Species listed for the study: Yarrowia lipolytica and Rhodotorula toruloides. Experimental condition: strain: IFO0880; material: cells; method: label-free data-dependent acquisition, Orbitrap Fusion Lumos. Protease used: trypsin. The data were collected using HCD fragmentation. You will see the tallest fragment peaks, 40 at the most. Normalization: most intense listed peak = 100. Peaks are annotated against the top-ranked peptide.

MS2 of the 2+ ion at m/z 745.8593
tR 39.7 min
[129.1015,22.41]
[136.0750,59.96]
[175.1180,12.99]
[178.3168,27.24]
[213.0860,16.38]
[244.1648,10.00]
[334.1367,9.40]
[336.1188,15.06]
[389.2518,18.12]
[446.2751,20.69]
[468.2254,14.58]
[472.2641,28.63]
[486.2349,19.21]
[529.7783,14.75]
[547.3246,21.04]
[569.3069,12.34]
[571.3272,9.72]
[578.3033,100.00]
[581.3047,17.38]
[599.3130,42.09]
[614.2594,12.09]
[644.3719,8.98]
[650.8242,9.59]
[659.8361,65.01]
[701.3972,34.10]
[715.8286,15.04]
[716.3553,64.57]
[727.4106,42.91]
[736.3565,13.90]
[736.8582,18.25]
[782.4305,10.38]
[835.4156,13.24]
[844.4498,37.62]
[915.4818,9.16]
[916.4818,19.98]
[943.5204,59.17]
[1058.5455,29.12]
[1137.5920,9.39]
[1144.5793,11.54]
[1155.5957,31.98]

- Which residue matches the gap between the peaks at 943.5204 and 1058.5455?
  Gap 115.0251: aspartate (D), residue mass 115.0269.

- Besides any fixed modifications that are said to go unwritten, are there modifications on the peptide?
  No, none.

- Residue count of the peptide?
  Peptide length = 13 residues.

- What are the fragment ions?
  y1 +R (175.12) | y3 +LT (389.25) | y6 +PDD (716.36) | y7 +K (844.45) | y8 +V (943.52) | y8²⁺ (472.26) | y9 +D (1058.55) | y9²⁺ (529.78) | y10 +P (1155.60) | y10²⁺ (578.30) | y11²⁺ +Y (659.84) | b3 +GDY (336.12) | y10-H2O (1137.59) | y11-H2O²⁺ (650.82) | precursor-H2O²⁺ (736.86) | internal PD (213.09) | immonium Y (136.08)

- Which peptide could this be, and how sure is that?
  - GDYPDVKPDDLTR	99%

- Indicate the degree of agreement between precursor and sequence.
  From the calculated m/z, 745.8597, an error of -0.6 ppm follows.